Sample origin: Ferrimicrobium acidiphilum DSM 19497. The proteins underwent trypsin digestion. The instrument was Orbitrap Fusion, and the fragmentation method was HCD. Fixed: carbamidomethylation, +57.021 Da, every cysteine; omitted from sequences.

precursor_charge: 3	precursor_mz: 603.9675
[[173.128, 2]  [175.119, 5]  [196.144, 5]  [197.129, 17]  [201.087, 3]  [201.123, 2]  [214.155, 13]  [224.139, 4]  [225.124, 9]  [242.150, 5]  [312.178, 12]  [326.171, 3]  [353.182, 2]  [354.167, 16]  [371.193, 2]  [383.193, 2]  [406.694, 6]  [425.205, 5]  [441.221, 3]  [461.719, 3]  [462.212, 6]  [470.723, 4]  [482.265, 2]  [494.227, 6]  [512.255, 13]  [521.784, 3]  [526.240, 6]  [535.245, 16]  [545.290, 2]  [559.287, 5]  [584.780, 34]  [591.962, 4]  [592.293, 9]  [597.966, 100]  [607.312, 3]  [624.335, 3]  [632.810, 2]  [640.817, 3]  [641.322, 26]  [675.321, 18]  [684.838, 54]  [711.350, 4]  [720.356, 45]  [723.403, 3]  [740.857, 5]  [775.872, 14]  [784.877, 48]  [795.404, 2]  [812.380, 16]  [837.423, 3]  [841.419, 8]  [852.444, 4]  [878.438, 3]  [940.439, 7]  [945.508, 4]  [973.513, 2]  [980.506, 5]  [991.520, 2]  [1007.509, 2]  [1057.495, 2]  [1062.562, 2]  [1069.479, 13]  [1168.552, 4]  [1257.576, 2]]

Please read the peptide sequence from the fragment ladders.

From precursor m/z 603.9675 and charge 3+, the neutral mass comes to 1808.881 Da.

y series, read from the C-terminus, beginning at water plus a proton (19.018):
y1 175.119: +156.101 = R
y2 312.178: +137.059 = H
y3 441.221: +129.043 = E
y4 512.255: +71.034 = A
y5 675.321: +163.066 = Y
y6 812.380: +137.059 = H
y7 940.439: +128.059 = Q
y8 1069.479: +129.040 = a gap consistent with E
y9 1168.552: +99.073 = V
Delta (MH+ - last y): 641.34 = residues not identified by this step

b ions: N-terminus first, starting mass one proton (1.007):
b2 242.150: +241.143 = a gap that could be L/I + Q
b3 371.193: +129.043 = E

Between the cleavages of b 371.193 and y 1168.552, by the precursor mass: 271.15 = residues not identified by this step

That gives {241.143}E{271.15}V{129.040}QHYAEHR; these steps do not settle the rest.

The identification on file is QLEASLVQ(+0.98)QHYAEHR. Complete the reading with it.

241.143 = QL (calculated 241.143)
271.15 = ASL (calculated 271.153)
129.040 = Q(+0.98) (calculated 129.043)
The whole peptide comes to 1808.881 Da, against 1808.881 measured.

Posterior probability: 99%
Fragment annotation: 597.966 -> precursor-18^3, 684.838 -> y11^2, 784.877 -> y13^2, 720.356 -> y12^2, 584.780 -> y9^2, 641.322 -> y10^2, 675.321 -> y5, 535.245 -> y8^2, 354.167 -> b3-17, 812.380 -> y6, 775.872 -> y13-18^2, 512.255 -> y4, 1069.479 -> y8, 214.155 -> a2, 312.178 -> y2, 225.124 -> b2-17, 841.419 -> y14^2, 940.439 -> y7, 406.694 -> y6^2, 526.240 -> y8-18^2, 462.212 -> y7-17^2, 980.506 -> b9-18, 175.119 -> y1, 425.205 -> b4-17, 740.857 -> b13-18^2, 242.150 -> b2, 559.287 -> b10-18^2, 852.444 -> b8-18, 470.723 -> y7^2, 224.139 -> b2-18, 1168.552 -> y9, 711.350 -> y12-18^2, 441.221 -> y3, 624.335 -> b6-18, 461.719 -> y7-18^2, 201.087 -> int(EA), 723.403 -> b7-18, 640.817 -> b11-18^2, 353.182 -> b3-18, 371.193 -> b3, 632.810 -> y10-17^2, 201.123 -> int(SL), 173.128 -> int(SL-28)